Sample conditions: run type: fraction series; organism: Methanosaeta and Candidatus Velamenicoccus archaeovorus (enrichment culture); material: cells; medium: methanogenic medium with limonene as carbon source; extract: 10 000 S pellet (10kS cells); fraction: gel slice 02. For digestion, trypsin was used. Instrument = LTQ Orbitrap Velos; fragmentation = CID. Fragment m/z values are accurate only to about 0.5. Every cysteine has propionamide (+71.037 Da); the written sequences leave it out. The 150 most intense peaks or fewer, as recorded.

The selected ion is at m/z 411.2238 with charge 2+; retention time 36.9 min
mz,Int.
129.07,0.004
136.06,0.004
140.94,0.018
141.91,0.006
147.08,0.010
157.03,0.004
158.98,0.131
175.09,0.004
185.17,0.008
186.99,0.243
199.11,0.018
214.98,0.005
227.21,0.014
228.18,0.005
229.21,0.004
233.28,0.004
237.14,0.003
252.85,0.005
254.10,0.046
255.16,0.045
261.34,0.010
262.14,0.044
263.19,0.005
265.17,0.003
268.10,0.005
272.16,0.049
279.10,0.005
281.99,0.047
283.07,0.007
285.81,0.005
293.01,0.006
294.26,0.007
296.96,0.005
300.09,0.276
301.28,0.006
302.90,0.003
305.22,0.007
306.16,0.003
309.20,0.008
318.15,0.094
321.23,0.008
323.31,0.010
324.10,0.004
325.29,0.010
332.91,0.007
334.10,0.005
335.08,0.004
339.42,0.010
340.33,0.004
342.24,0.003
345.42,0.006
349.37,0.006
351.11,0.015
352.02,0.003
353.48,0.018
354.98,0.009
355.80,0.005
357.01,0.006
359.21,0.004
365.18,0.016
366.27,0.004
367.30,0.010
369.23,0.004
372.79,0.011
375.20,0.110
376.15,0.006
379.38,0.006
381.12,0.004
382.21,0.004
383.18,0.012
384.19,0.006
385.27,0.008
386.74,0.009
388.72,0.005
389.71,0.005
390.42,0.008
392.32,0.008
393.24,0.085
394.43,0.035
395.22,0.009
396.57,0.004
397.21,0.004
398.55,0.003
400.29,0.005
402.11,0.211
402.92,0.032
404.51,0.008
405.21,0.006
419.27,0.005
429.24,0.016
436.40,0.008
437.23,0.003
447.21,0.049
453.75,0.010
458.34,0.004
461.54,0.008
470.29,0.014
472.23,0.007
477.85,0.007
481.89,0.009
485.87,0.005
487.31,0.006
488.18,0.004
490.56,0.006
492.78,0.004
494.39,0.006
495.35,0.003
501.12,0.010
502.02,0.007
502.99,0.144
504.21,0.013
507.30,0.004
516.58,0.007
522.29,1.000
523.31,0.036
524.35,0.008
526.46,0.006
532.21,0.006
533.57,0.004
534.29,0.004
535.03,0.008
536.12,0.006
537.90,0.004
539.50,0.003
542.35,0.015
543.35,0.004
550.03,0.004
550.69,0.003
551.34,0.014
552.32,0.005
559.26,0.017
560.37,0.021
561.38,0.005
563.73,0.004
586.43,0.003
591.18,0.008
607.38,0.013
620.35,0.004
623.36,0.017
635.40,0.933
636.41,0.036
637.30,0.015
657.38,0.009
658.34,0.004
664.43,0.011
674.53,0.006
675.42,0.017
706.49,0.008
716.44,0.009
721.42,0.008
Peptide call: DAIFIDK
How sure: confident
Modified residues: none; Chemical formula: C38H60N8O12; Intensity explained: 71%; Cleavages seen: 4 of 6; Neutral mass: 820.433 Da
Fragment matches:
158.98  a2
186.99  b2
262.14  y2
272.16  a3
300.09  b3
318.15  y5^2+
375.20  y3
376.15  y3 13C
402.11  parent-H2O^2+
447.21  b4
522.29  y4
523.31  y4 13C
560.37  b5
561.38  b5 13C
635.40  y5
636.41  y5 13C